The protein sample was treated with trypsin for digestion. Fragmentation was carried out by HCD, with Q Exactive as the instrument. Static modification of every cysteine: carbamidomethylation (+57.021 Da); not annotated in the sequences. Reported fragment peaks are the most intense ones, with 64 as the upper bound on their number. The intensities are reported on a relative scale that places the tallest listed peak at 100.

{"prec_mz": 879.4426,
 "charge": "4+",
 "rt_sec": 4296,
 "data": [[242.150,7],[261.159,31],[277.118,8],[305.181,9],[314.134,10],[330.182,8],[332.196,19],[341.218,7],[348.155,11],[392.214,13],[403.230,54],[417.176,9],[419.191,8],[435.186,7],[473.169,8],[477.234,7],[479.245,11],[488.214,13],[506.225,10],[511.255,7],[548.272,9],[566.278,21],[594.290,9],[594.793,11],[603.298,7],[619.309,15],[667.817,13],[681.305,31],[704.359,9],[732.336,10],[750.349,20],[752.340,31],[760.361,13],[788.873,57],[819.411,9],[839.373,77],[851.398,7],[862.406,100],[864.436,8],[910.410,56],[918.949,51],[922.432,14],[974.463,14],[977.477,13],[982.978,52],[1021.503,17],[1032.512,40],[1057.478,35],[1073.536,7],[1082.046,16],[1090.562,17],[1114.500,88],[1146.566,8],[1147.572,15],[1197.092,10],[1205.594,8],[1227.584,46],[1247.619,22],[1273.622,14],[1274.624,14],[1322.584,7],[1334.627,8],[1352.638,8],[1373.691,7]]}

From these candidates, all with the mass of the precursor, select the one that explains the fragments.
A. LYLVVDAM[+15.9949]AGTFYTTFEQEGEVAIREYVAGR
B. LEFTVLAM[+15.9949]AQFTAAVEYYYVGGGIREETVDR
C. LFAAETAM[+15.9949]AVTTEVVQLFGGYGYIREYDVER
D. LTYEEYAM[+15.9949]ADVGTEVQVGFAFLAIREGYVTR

Answer C: LFAAETAM[+15.9949]AVTTEVVQLFGGYGYIREYDVER. Totals of matched b and y ions: 1 for A, 2 for B, 18 for C and 0 for D.

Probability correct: 0.99
Ion assignments:
y12++	760.36
y13++	788.87
y14++	862.41
y15++	918.95
y16++	982.98
y17++	1032.51
y18++	1082.05
y19++	1146.57
y20++	1197.09
y21++	1247.62
b2	261.16
b3	332.20
b4	403.23
b7	704.36
b8	851.40
b9	922.43
b10	1021.50
b13	1352.64
y16-NH3++	974.46
y18-NH3++	1073.54
b12-H2O	1205.59
b13-H2O	1334.63
internal-QL	242.15
internal-VQL	341.22
internal-FAAE	419.19